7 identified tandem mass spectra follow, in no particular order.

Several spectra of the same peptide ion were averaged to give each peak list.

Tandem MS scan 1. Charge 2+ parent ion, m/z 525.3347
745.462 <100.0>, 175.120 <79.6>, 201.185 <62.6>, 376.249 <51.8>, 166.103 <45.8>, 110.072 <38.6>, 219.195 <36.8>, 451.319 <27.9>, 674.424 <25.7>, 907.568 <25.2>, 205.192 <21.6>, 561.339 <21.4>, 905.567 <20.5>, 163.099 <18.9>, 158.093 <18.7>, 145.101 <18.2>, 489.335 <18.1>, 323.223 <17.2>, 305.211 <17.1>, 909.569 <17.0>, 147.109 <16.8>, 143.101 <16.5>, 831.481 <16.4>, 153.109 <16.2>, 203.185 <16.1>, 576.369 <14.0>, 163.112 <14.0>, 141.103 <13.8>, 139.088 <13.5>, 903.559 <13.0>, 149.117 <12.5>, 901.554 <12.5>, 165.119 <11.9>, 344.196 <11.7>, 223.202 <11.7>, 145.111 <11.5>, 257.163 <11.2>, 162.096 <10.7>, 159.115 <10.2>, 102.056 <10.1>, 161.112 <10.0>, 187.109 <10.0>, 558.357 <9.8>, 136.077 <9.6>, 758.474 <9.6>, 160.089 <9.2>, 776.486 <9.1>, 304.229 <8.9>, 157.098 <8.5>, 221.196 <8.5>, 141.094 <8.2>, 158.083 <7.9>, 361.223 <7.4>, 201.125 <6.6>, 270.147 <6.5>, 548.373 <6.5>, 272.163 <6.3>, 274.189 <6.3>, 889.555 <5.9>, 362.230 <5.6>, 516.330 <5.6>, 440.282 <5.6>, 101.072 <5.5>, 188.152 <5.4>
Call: [iTRAQ8plex]-AISLSVR
Match confidence: near certain
Competing matches: none
Monoisotopic mass: 1048.6547 Da
Cleavages seen: 6 of 6
Source protein: Small ribosomal subunit protein bS1 (rpsA, P0AG67)
Peak labels:
745.462 <100.0> (?), 175.120 <79.6> (y1+), 201.185 <62.6> (?), 376.249 <51.8> (b1+), 166.103 <45.8> (?), 110.072 <38.6> (?), 219.195 <36.8> (?), 451.319 <27.9> (?), 674.424 <25.7> (y6+), 907.568 <25.2> (?), 205.192 <21.6> (?), 561.339 <21.4> (y5+), 905.567 <20.5> (?), 163.099 <18.9> (?), 158.093 <18.7> (y1-NH3+), 145.101 <18.2> (?), 489.335 <18.1> (b2+), 323.223 <17.2> (?), 305.211 <17.1> (intact tag), 909.569 <17.0> (?), 147.109 <16.8> (?), 143.101 <16.5> (?), 831.481 <16.4> (?), 153.109 <16.2> (?), 203.185 <16.1> (?), 576.369 <14.0> (b3+), 163.112 <14.0> (?), 141.103 <13.8> (?), 139.088 <13.5> (?), 903.559 <13.0> (?), 149.117 <12.5> (?), 901.554 <12.5> (?), 165.119 <11.9> (?), 344.196 <11.7> (y3-NH3+), 223.202 <11.7> (?), 145.111 <11.5> (?), 257.163 <11.2> (y2-NH3+), 162.096 <10.7> (?), 159.115 <10.2> (?), 102.056 <10.1> (?), 161.112 <10.0> (?), 187.109 <10.0> (?), 558.357 <9.8> (b3-H2O+), 136.077 <9.6> (?), 758.474 <9.6> (b5-H2O+), 160.089 <9.2> (?), 776.486 <9.1> (b5+), 304.229 <8.9> (?), 157.098 <8.5> (?), 221.196 <8.5> (?), 141.094 <8.2> (?), 158.083 <7.9> (?), 361.223 <7.4> (y3+), 201.125 <6.6> (?), 270.147 <6.5> (?), 548.373 <6.5> (a3+), 272.163 <6.3> (?), 274.189 <6.3> (y2+), 889.555 <5.9> (?), 362.230 <5.6> (?), 516.330 <5.6> (parent-H2O++), 440.282 <5.6> (?), 101.072 <5.5> (?), 188.152 <5.4> (?)

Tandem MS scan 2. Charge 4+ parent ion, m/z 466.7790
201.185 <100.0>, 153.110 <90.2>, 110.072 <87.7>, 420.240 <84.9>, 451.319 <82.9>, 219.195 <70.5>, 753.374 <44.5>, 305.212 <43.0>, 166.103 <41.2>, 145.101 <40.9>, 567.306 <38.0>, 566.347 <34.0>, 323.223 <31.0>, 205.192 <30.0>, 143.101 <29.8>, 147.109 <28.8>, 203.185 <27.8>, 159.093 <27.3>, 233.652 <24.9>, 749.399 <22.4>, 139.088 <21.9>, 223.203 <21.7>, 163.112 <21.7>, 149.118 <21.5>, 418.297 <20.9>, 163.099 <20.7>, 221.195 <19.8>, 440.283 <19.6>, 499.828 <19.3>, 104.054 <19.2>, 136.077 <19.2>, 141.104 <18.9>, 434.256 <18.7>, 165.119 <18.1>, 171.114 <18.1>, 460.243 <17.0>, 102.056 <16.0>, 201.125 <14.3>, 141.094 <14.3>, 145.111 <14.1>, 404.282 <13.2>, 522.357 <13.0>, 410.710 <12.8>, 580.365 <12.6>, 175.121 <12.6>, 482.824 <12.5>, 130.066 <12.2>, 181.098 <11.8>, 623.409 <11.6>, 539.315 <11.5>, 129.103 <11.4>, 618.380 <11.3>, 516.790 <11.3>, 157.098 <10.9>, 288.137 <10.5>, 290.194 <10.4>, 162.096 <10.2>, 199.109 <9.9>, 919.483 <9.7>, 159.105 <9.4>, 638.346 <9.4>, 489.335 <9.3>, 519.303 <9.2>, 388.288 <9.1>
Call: [iTRAQ8plex]-DFAN[Deamidated]LK[iTRAQ8plex]DK[iTRAQ8plex]
Match confidence: near certain
Competing matches: none
Monoisotopic mass: 1863.0870 Da
Cleavages seen: 7 of 7
Source protein: Glutamate/aspartate import solute-binding protein (gltI, P37902)
Peak labels:
201.185 <100.0> (?), 153.110 <90.2> (?), 110.072 <87.7> (?), 420.240 <84.9> (b1+), 451.319 <82.9> (y1+), 219.195 <70.5> (?), 753.374 <44.5> (b4+), 305.212 <43.0> (intact tag), 166.103 <41.2> (?), 145.101 <40.9> (?), 567.306 <38.0> (b2+), 566.347 <34.0> (y2+), 323.223 <31.0> (?), 205.192 <30.0> (?), 143.101 <29.8> (?), 147.109 <28.8> (?), 203.185 <27.8> (?), 159.093 <27.3> (?), 233.652 <24.9> (?), 749.399 <22.4> (?), 139.088 <21.9> (?), 223.203 <21.7> (?), 163.112 <21.7> (?), 149.118 <21.5> (?), 418.297 <20.9> (?), 163.099 <20.7> (?), 221.195 <19.8> (?), 440.283 <19.6> (?), 499.828 <19.3> (y3++), 104.054 <19.2> (?), 136.077 <19.2> (?), 141.104 <18.9> (?), 434.256 <18.7> (?), 165.119 <18.1> (?), 171.114 <18.1> (?), 460.243 <17.0> (?), 102.056 <16.0> (?), 201.125 <14.3> (?), 141.094 <14.3> (?), 145.111 <14.1> (?), 404.282 <13.2> (?), 522.357 <13.0> (?), 410.710 <12.8> (?), 580.365 <12.6> (?), 175.121 <12.6> (?), 482.824 <12.5> (?), 130.066 <12.2> (?), 181.098 <11.8> (?), 623.409 <11.6> (?), 539.315 <11.5> (a2+), 129.103 <11.4> (?), 618.380 <11.3> (?), 516.790 <11.3> (?), 157.098 <10.9> (?), 288.137 <10.5> (?), 290.194 <10.4> (?), 162.096 <10.2> (?), 199.109 <9.9> (?), 919.483 <9.7> (?), 159.105 <9.4> (?), 638.346 <9.4> (b3+), 489.335 <9.3> (?), 519.303 <9.2> (?), 388.288 <9.1> (?)

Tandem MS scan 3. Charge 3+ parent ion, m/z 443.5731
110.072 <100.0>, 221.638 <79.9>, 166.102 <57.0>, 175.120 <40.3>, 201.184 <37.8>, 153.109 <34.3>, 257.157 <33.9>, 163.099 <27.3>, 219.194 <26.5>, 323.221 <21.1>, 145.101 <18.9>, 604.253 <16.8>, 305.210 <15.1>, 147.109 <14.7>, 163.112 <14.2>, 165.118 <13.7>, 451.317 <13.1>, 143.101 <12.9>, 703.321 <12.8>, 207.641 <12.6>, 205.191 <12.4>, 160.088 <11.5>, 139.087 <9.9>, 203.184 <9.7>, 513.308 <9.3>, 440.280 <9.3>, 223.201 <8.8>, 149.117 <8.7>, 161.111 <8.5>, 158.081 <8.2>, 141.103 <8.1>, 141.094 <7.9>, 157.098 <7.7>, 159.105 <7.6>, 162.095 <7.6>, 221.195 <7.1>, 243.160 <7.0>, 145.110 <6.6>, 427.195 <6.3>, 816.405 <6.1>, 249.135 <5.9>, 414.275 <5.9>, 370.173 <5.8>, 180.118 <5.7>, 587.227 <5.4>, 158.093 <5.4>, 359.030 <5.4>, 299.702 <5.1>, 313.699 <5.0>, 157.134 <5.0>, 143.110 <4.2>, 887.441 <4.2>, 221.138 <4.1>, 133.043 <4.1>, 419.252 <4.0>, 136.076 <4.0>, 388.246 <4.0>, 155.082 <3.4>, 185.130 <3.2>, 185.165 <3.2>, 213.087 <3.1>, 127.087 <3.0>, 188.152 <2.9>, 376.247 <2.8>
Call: [iTRAQ8plex]-HALVC[Carbamidomethyl]GPDR
Match confidence: near certain
Competing matches: none
Monoisotopic mass: 1327.6974 Da
Cleavages seen: 5 of 8
Source protein: Outer membrane lipoprotein Blc (blc, P0A901)
Peak labels:
110.072 <100.0> (imm. H), 221.638 <79.9> (b1++), 166.102 <57.0> (?), 175.120 <40.3> (y1+), 201.184 <37.8> (?), 153.109 <34.3> (?), 257.157 <33.9> (b2++), 163.099 <27.3> (?), 219.194 <26.5> (?), 323.221 <21.1> (?), 145.101 <18.9> (?), 604.253 <16.8> (y5+), 305.210 <15.1> (intact tag), 147.109 <14.7> (?), 163.112 <14.2> (?), 165.118 <13.7> (?), 451.317 <13.1> (?), 143.101 <12.9> (?), 703.321 <12.8> (y6+), 207.641 <12.6> (?), 205.191 <12.4> (?), 160.088 <11.5> (?), 139.087 <9.9> (?), 203.184 <9.7> (?), 513.308 <9.3> (b2+), 440.280 <9.3> (?), 223.201 <8.8> (?), 149.117 <8.7> (?), 161.111 <8.5> (?), 158.081 <8.2> (?), 141.103 <8.1> (?), 141.094 <7.9> (?), 157.098 <7.7> (?), 159.105 <7.6> (?), 162.095 <7.6> (?), 221.195 <7.1> (?), 243.160 <7.0> (?), 145.110 <6.6> (?), 427.195 <6.3> (y4-NH3+), 816.405 <6.1> (y7+), 249.135 <5.9> (?), 414.275 <5.9> (a1+), 370.173 <5.8> (y3-NH3+), 180.118 <5.7> (?), 587.227 <5.4> (y5-NH3+), 158.093 <5.4> (y1-NH3+), 359.030 <5.4> (?), 299.702 <5.1> (?), 313.699 <5.0> (b3++), 157.134 <5.0> (?), 143.110 <4.2> (?), 887.441 <4.2> (y8+), 221.138 <4.1> (?), 133.043 <4.1> (imm. C(cam)), 419.252 <4.0> (?), 136.076 <4.0> (?), 388.246 <4.0> (?), 155.082 <3.4> (?), 185.130 <3.2> (?), 185.165 <3.2> (?), 213.087 <3.1> (?), 127.087 <3.0> (?), 188.152 <2.9> (?), 376.247 <2.8> (?)

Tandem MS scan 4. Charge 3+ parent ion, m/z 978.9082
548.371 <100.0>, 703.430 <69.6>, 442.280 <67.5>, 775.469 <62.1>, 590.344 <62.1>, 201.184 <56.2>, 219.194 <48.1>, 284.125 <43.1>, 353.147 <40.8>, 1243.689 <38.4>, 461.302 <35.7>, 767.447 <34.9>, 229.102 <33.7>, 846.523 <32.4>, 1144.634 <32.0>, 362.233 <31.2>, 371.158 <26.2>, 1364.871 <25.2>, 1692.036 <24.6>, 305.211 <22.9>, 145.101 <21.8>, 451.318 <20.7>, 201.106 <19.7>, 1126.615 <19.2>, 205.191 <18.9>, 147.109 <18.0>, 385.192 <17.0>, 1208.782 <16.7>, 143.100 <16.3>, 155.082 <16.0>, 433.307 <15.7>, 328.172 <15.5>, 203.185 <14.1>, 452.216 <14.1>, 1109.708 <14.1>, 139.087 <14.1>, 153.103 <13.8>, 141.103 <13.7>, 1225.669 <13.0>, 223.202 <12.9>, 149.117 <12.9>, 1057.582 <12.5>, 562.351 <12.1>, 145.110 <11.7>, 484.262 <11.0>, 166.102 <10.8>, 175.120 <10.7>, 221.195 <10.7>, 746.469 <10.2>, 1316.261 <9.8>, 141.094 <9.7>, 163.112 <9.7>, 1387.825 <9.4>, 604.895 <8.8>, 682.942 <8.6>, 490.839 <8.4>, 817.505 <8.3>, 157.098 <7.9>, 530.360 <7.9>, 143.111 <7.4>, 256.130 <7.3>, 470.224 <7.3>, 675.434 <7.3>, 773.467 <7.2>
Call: [iTRAQ8plex]-GVELAPGESVPMVGVVEK[iTRAQ8plex]PK[iTRAQ8plex]
Match confidence: near certain
Competing matches: none
Monoisotopic mass: 2933.7028 Da
Cleavages seen: 12 of 19
Source protein: UTP--glucose-1-phosphate uridylyltransferase (galU, P0AEP3)
Peak labels:
548.371 <100.0> (y2+), 703.430 <69.6> (b4+), 442.280 <67.5> (?), 775.469 <62.1> (?), 590.344 <62.1> (b3+), 201.184 <56.2> (?), 219.194 <48.1> (?), 284.125 <43.1> (internal-PGE), 353.147 <40.8> (?), 1243.689 <38.4> (b10+), 461.302 <35.7> (b2+), 767.447 <34.9> (?), 229.102 <33.7> (internal-PM), 846.523 <32.4> (y10++), 1144.634 <32.0> (?), 362.233 <31.2> (b1+), 371.158 <26.2> (internal-PGES), 1364.871 <25.2> (y7+), 1692.036 <24.6> (y10+), 305.211 <22.9> (intact tag), 145.101 <21.8> (?), 451.318 <20.7> (y1+), 201.106 <19.7> (internal-PM-CO), 1126.615 <19.2> (b9-H2O+), 205.191 <18.9> (?), 147.109 <18.0> (?), 385.192 <17.0> (internal-PMVG), 1208.782 <16.7> (y5+), 143.100 <16.3> (?), 155.082 <16.0> (internal-PG), 433.307 <15.7> (a2+), 328.172 <15.5> (internal-VPM), 203.185 <14.1> (?), 452.216 <14.1> (?), 1109.708 <14.1> (y4+), 139.087 <14.1> (?), 153.103 <13.8> (?), 141.103 <13.7> (?), 1225.669 <13.0> (b10-H2O+), 223.202 <12.9> (?), 149.117 <12.9> (?), 1057.582 <12.5> (b8+), 562.351 <12.1> (a3+), 145.110 <11.7> (?), 484.262 <11.0> (internal-PMVGV), 166.102 <10.8> (?), 175.120 <10.7> (?), 221.195 <10.7> (?), 746.469 <10.2> (?), 1316.261 <9.8> (?), 141.094 <9.7> (?), 163.112 <9.7> (?), 1387.825 <9.4> (?), 604.895 <8.8> (y5++), 682.942 <8.6> (y7++), 490.839 <8.4> (y3++), 817.505 <8.3> (?), 157.098 <7.9> (internal-VG), 530.360 <7.9> (y2-H2O+), 143.111 <7.4> (?), 256.130 <7.3> (?), 470.224 <7.3> (internal-PGESV), 675.434 <7.3> (a4+), 773.467 <7.2> (?)

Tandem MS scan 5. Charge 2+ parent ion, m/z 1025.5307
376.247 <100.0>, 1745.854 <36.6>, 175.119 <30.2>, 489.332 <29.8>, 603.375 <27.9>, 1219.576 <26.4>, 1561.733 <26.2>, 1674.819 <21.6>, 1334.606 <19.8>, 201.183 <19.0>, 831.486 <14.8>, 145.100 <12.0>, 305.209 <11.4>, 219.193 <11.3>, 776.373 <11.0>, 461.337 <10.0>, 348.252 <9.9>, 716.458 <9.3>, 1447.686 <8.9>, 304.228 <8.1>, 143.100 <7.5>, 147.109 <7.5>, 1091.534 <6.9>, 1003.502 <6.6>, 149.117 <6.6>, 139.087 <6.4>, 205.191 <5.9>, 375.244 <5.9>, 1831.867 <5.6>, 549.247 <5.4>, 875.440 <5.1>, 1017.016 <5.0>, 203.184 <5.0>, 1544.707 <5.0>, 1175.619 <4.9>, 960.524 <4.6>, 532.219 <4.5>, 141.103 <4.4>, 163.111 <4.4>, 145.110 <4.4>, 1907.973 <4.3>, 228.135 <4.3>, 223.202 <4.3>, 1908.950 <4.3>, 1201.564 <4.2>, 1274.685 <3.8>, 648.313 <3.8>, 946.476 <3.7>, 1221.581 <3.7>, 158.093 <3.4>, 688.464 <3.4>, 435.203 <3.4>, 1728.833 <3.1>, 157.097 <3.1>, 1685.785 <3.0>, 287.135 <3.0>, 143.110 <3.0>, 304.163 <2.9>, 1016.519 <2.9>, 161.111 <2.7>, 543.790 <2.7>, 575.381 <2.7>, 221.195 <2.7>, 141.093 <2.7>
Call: [iTRAQ8plex]-AINIDESGAVGAVNMER
Match confidence: near certain
Competing matches: none
Monoisotopic mass: 2049.0468 Da
Cleavages seen: 15 of 16
Source protein: Hydrogenase-1 large chain (hyaB, P0ACD8)
Peak labels:
376.247 <100.0> (b1+), 1745.854 <36.6> (?), 175.119 <30.2> (y1+), 489.332 <29.8> (b2+), 603.375 <27.9> (b3+), 1219.576 <26.4> (y12+), 1561.733 <26.2> (y15+), 1674.819 <21.6> (y16+), 1334.606 <19.8> (y13+), 201.183 <19.0> (?), 831.486 <14.8> (b5+), 145.100 <12.0> (?), 305.209 <11.4> (intact tag), 219.193 <11.3> (?), 776.373 <11.0> (y7+), 461.337 <10.0> (a2+), 348.252 <9.9> (a1+), 716.458 <9.3> (b4+), 1447.686 <8.9> (y14+), 304.228 <8.1> (?), 143.100 <7.5> (?), 147.109 <7.5> (?), 1091.534 <6.9> (?), 1003.502 <6.6> (y10+), 149.117 <6.6> (?), 139.087 <6.4> (?), 205.191 <5.9> (?), 375.244 <5.9> (?), 1831.867 <5.6> (?), 549.247 <5.4> (y4+), 875.440 <5.1> (y8+), 1017.016 <5.0> (parent-NH3++), 203.184 <5.0> (?), 1544.707 <5.0> (y15-NH3+), 1175.619 <4.9> (b9+), 960.524 <4.6> (b6+), 532.219 <4.5> (y4-NH3+), 141.103 <4.4> (?), 163.111 <4.4> (?), 145.110 <4.4> (?), 1907.973 <4.3> (?), 228.135 <4.3> (internal-IN), 223.202 <4.3> (?), 1908.950 <4.3> (?), 1201.564 <4.2> (y12-H2O+), 1274.685 <3.8> (b10+), 648.313 <3.8> (y5+), 946.476 <3.7> (y9+), 1221.581 <3.7> (?), 158.093 <3.4> (y1-NH3+), 688.464 <3.4> (a4+), 435.203 <3.4> (y3+), 1728.833 <3.1> (?), 157.097 <3.1> (internal-VG), 1685.785 <3.0> (?), 287.135 <3.0> (y2-NH3+), 143.110 <3.0> (?), 304.163 <2.9> (y2+), 1016.519 <2.9> (parent-H2O++), 161.111 <2.7> (?), 543.790 <2.7> (?), 575.381 <2.7> (a3+), 221.195 <2.7> (?), 141.093 <2.7> (?)

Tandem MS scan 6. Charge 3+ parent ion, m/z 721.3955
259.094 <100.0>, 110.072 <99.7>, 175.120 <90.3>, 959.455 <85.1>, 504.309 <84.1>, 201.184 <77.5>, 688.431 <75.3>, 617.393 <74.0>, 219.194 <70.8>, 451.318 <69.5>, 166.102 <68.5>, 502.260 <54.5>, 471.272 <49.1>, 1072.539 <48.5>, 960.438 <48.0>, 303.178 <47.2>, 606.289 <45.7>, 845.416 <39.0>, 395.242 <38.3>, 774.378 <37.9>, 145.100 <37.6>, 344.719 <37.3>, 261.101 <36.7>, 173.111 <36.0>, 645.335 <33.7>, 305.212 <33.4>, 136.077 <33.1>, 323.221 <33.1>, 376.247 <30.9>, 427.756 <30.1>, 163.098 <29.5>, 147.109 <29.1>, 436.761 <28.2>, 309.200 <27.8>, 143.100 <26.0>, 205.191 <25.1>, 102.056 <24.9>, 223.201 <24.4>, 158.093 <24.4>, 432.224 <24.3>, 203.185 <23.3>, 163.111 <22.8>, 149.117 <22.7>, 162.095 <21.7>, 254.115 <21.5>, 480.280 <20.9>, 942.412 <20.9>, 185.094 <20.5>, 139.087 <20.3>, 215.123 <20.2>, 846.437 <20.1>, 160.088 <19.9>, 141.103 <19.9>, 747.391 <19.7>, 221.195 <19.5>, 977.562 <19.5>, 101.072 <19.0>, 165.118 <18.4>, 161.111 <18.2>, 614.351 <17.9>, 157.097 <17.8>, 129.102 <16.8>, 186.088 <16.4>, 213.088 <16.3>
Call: [iTRAQ8plex]-AGAIATTSLINAENVEQR
Match confidence: near certain
Competing matches: none
Monoisotopic mass: 2161.1646 Da
Cleavages seen: 13 of 17
Source protein: Glutaminase 1 (glsA1, P77454)
Peak labels:
259.094 <100.0> (?), 110.072 <99.7> (?), 175.120 <90.3> (y1+), 959.455 <85.1> (y8+), 504.309 <84.1> (b3+), 201.184 <77.5> (?), 688.431 <75.3> (b5+), 617.393 <74.0> (b4+), 219.194 <70.8> (?), 451.318 <69.5> (?), 166.102 <68.5> (?), 502.260 <54.5> (?), 471.272 <49.1> (?), 1072.539 <48.5> (y9+), 960.438 <48.0> (?), 303.178 <47.2> (y2+), 606.289 <45.7> (?), 845.416 <39.0> (y7+), 395.242 <38.3> (?), 774.378 <37.9> (y6+), 145.100 <37.6> (?), 344.719 <37.3> (?), 261.101 <36.7> (?), 173.111 <36.0> (?), 645.335 <33.7> (y5+), 305.212 <33.4> (intact tag), 136.077 <33.1> (?), 323.221 <33.1> (?), 376.247 <30.9> (b1+), 427.756 <30.1> (?), 163.098 <29.5> (?), 147.109 <29.1> (?), 436.761 <28.2> (?), 309.200 <27.8> (?), 143.100 <26.0> (?), 205.191 <25.1> (?), 102.056 <24.9> (imm. E), 223.201 <24.4> (?), 158.093 <24.4> (y1-NH3+), 432.224 <24.3> (y3+), 203.185 <23.3> (?), 163.111 <22.8> (?), 149.117 <22.7> (?), 162.095 <21.7> (?), 254.115 <21.5> (?), 480.280 <20.9> (?), 942.412 <20.9> (?), 185.094 <20.5> (?), 139.087 <20.3> (?), 215.123 <20.2> (?), 846.437 <20.1> (?), 160.088 <19.9> (?), 141.103 <19.9> (?), 747.391 <19.7> (?), 221.195 <19.5> (?), 977.562 <19.5> (b8+), 101.072 <19.0> (imm. Q), 165.118 <18.4> (?), 161.111 <18.2> (?), 614.351 <17.9> (?), 157.097 <17.8> (?), 129.102 <16.8> (?), 186.088 <16.4> (?), 213.088 <16.3> (?)

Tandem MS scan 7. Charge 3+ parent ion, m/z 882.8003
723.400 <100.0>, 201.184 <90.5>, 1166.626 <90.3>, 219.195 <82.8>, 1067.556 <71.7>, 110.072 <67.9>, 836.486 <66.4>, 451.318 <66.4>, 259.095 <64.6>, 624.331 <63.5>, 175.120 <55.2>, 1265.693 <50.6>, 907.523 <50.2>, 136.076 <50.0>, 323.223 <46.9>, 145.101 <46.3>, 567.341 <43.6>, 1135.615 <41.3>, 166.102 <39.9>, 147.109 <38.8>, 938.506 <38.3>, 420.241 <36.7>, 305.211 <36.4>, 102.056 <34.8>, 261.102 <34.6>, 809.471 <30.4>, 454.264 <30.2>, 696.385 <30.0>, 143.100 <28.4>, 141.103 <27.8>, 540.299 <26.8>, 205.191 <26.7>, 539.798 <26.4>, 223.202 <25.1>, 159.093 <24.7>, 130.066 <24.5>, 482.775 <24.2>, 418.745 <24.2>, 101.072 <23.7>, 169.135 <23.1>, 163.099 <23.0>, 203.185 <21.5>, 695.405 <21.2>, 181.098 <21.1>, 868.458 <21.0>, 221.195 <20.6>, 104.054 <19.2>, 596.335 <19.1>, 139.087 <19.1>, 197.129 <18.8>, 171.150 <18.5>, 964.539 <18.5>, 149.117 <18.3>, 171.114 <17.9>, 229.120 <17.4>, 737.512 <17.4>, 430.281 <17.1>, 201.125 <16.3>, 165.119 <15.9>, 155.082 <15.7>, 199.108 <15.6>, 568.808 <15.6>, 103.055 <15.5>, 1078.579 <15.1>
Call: [iTRAQ8plex]-DGFVIAGGGGM[Oxidation]VVVEELEHALAR
Match confidence: near certain
Competing matches: none
Monoisotopic mass: 2645.3790 Da
Cleavages seen: 17 of 22
Source protein: 3-oxoacyl-[acyl-carrier-protein] synthase 1 (fabB, P0A953)
Peak labels:
723.400 <100.0> (b4+), 201.184 <90.5> (?), 1166.626 <90.3> (y10+), 219.195 <82.8> (?), 1067.556 <71.7> (y9+), 110.072 <67.9> (imm. H), 836.486 <66.4> (b5+), 451.318 <66.4> (?), 259.095 <64.6> (internal-EE), 624.331 <63.5> (b3+), 175.120 <55.2> (y1+), 1265.693 <50.6> (y11+), 907.523 <50.2> (b6+), 136.076 <50.0> (?), 323.223 <46.9> (?), 145.101 <46.3> (?), 567.341 <43.6> (y5+), 1135.615 <41.3> (b10+), 166.102 <39.9> (?), 147.109 <38.8> (?), 938.506 <38.3> (y8+), 420.241 <36.7> (b1+), 305.211 <36.4> (intact tag), 102.056 <34.8> (imm. E), 261.102 <34.6> (?), 809.471 <30.4> (y7+), 454.264 <30.2> (?), 696.385 <30.0> (y6+), 143.100 <28.4> (?), 141.103 <27.8> (?), 540.299 <26.8> (?), 205.191 <26.7> (?), 539.798 <26.4> (?), 223.202 <25.1> (?), 159.093 <24.7> (?), 130.066 <24.5> (?), 482.775 <24.2> (?), 418.745 <24.2> (?), 101.072 <23.7> (?), 169.135 <23.1> (?), 163.099 <23.0> (?), 203.185 <21.5> (?), 695.405 <21.2> (a4+), 181.098 <21.1> (?), 868.458 <21.0> (?), 221.195 <20.6> (?), 104.054 <19.2> (imm. M), 596.335 <19.1> (a3+), 139.087 <19.1> (?), 197.129 <18.8> (?), 171.150 <18.5> (?), 964.539 <18.5> (b7+), 149.117 <18.3> (?), 171.114 <17.9> (?), 229.120 <17.4> (internal-VE), 737.512 <17.4> (?), 430.281 <17.1> (y4+), 201.125 <16.3> (internal-VE-CO), 165.119 <15.9> (?), 155.082 <15.7> (?), 199.108 <15.6> (?), 568.808 <15.6> (?), 103.055 <15.5> (?), 1078.579 <15.1> (b9+)

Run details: Sample species: Escherichia coli. Which fragmentation method? HCD.